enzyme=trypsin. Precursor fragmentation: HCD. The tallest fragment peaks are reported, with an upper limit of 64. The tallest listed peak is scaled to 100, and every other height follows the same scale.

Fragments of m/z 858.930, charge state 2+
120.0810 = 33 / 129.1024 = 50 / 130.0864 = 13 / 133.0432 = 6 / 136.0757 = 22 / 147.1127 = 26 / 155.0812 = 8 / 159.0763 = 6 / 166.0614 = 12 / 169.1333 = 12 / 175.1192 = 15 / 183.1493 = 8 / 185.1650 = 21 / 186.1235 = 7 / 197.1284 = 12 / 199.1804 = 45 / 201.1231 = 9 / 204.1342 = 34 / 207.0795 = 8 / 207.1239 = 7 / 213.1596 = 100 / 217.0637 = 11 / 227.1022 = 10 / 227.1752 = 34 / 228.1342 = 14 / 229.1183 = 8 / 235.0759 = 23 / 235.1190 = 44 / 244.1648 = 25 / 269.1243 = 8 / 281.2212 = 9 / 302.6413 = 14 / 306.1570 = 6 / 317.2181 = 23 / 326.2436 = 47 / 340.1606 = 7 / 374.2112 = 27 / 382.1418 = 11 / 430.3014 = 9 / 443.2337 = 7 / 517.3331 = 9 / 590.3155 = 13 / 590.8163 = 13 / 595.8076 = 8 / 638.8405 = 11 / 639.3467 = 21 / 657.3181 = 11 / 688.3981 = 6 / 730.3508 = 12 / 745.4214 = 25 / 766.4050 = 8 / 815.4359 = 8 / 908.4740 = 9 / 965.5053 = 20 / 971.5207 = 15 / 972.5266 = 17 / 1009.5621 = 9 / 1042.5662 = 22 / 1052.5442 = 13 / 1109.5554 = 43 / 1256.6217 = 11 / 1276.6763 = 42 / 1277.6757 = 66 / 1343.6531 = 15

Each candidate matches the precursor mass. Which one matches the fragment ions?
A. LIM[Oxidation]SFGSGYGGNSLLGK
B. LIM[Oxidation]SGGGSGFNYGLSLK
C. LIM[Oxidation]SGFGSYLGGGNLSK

Answer: A, LIM[Oxidation]SFGSGYGGNSLLGK.

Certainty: strong
Peak labels: 120.0810 = imm(F), 129.1024 = y1-H2O, 130.0864 = y1-NH3, 136.0757 = imm(Y), 147.1127 = y1, 186.1235 = y2-H2O, 199.1804 = a2, 204.1342 = y2, 227.1752 = b2, 317.2181 = y3, 374.2112 = b3, 382.1418 = internal M[Oxidation]SF, 430.3014 = y4, 443.2337 = b4-H2O, 517.3331 = y5, 688.3981 = y7, 745.4214 = y8, 908.4740 = y9, 965.5053 = y10, 1052.5442 = y11, 1109.5554 = y12, 1256.6217 = y13, 1343.6531 = y14